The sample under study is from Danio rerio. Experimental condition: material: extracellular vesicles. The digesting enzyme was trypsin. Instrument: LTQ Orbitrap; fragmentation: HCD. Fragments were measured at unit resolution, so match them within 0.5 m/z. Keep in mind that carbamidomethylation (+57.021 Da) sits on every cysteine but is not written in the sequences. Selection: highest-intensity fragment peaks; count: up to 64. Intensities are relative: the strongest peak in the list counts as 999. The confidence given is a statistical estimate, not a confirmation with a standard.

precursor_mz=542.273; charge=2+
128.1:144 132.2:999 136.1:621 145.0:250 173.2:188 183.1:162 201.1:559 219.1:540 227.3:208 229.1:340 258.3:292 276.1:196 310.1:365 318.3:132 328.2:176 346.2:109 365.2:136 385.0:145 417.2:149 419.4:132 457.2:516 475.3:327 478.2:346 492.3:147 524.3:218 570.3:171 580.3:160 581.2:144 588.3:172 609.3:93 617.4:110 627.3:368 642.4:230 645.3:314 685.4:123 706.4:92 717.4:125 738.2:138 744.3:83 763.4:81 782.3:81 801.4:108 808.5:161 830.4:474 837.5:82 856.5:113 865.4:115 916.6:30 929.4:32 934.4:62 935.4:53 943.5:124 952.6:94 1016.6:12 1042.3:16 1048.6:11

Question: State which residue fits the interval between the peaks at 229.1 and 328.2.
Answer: A residue mass of 99.1, that of valine (V), matches the observed gap of 99.1.

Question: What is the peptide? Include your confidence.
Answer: EVVM[+15.9949]LGYGSL (0.99)

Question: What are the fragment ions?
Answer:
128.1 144 unknown
132.2 999 y1
136.1 621 imm. Y
145.0 250 unknown
173.2 188 unknown
183.1 162 unknown
201.1 559 a2
219.1 540 y2
227.3 208 unknown
229.1 340 b2
258.3 292 unknown
276.1 196 y3
310.1 365 b3-H2O
318.3 132 unknown
328.2 176 b3
346.2 109 unknown
365.2 136 unknown
385.0 145 unknown
417.2 149 unknown
419.4 132 unknown
457.2 516 b4-H2O
475.3 327 b4
478.2 346 unknown
492.3 147 unknown
524.3 218 unknown
570.3 171 b5-H2O
580.3 160 unknown
581.2 144 unknown
588.3 172 b5
609.3 93 y6
617.4 110 a6
627.3 368 b6-H2O
642.4 230 unknown
645.3 314 b6
685.4 123 unknown
706.4 92 unknown
717.4 125 unknown
738.2 138 unknown
744.3 83 unknown
763.4 81 unknown
782.3 81 unknown
801.4 108 unknown
808.5 161 b7
830.4 474 unknown
837.5 82 unknown
856.5 113 unknown
865.4 115 b8
916.6 30 unknown
929.4 32 unknown
934.4 62 b9-H2O
935.4 53 unknown
943.5 124 unknown
952.6 94 unknown
1016.6 12 unknown
1042.3 16 unknown
1048.6 11 unknown

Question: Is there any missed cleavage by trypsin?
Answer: Zero missed sites.

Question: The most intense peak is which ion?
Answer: The peak at m/z 132.2 comes from y1, that is, the last residue (L), charge 1+.